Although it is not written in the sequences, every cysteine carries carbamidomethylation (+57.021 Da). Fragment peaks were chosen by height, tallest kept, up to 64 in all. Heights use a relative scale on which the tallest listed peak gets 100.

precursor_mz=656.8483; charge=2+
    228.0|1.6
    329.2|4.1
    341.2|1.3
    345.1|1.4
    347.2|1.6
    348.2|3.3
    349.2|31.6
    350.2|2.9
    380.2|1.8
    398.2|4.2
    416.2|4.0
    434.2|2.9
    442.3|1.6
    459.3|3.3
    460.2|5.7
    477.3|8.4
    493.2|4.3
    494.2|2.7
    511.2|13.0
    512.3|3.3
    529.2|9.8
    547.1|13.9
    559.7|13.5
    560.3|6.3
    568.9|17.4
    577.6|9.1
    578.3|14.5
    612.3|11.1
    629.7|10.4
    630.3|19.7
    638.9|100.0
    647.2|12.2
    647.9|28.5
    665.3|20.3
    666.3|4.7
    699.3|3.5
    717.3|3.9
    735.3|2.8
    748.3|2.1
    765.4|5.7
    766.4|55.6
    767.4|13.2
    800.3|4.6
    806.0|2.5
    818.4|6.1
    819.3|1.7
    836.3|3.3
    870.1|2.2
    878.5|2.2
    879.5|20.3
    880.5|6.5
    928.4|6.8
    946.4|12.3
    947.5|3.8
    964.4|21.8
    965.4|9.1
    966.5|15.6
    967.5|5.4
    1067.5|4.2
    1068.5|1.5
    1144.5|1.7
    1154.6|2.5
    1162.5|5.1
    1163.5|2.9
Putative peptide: ASSTSLTSTQPTK[+4.0251]
ID confidence: 99%
Explained intensity: 67%
Cleavages seen: 10 of 12
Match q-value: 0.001
Protein match: Nuclear pore complex protein Nup214 (NUP214, P35658)
Protein's organism: Homo sapiens
Precursor neutral mass: 1311.682 Da
Residues whose order the peaks leave open: A1-S2, P11-T12
Peak identities: 228.0 (b3-H2O), 329.2 (b4-H2O), 347.2 (b4), 349.2 (y3), 350.2 (y3 M+1), 416.2 (b5-H2O), 434.2 (b5), 459.3 (y4-H2O), 460.2 (y4-NH3), 477.3 (y4), 529.2 (b6-H2O), 547.1 (b6), 560.3 (y5-H2O), 568.9 (y11-H2O++), 577.6 (y11++), 578.3 (y5), 612.3 (y12-H2O++), 630.3 (b7-H2O), 647.9 (prec-H2O++), 665.3 (y6), 666.3 (y6 M+1), 717.3 (b8-H2O), 735.3 (b8), 748.3 (y7-H2O), 766.4 (y7), 767.4 (y7 M+1), 818.4 (b9-H2O), 836.3 (b9), 879.5 (y8), 880.5 (y8 M+1), 946.4 (b10-H2O), 964.4 (b10), 965.4 (b10 M+1), 966.5 (y9), 967.5 (y9 M+1), 1067.5 (y10), 1068.5 (y10 M+1), 1144.5 (b12-H2O), 1154.6 (y11), 1162.5 (b12), 1163.5 (b12 M+1)

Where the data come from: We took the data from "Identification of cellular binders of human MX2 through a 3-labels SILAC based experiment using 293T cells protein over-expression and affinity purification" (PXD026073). Sample origin: Homo sapiens. Experimental condition: strain: 293T; material: cell lysate; extract: streptavidin affinity purification. Proteins were cut into peptides with trypsin. Mass spectrometer used: LTQ Orbitrap Velos. The fragment scans are low resolution (about ±0.5 m/z).